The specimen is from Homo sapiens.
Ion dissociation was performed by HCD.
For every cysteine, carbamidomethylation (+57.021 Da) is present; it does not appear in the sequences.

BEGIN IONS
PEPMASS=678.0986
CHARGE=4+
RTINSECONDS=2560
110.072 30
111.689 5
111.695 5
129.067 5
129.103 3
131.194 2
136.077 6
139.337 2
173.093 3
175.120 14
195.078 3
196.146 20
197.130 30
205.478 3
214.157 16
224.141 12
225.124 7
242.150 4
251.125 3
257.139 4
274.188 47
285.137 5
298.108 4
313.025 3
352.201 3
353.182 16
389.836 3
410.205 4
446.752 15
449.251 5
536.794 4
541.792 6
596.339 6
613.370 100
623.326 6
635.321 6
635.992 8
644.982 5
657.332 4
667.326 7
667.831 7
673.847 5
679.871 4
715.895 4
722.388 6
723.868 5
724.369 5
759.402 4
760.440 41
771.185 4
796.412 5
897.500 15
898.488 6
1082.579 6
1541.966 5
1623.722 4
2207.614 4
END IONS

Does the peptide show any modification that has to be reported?
Yes, cyclisation to pyroglutamate on the N-terminus.

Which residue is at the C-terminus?
Residue: arginine (R).

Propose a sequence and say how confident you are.
(pyro)-QLQGDALRQMQVLYGQHFPIEVR (confidence 90%)

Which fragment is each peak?
175.120 y1 +R
274.188 y2 +V
613.370 y5 +PIE
760.440 y6 +F
897.500 y7 +H
449.251 y7^2+
1082.579 y9 +GQ
541.792 y9^2+
623.326 y10^2+ +Y
679.871 y11^2+ +L
225.124 b2 +(pyro)-QL
353.182 b3 +Q
410.205 b4 +G
596.339 y5-NH3
667.831 b12-NH3^2+
724.369 b13-NH3^2+
197.130 a2
673.847 prec-NH3^4+
214.157 internal LQ-CO
242.150 internal LQ
257.139 internal HF-CO
285.137 internal HF
110.072 immonium H
136.077 immonium Y

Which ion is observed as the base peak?
You are looking at y5 at m/z 613.370, which corresponds to the last 5 residues (PIEVR), charge 1+.

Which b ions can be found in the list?
b2, b3 and b4.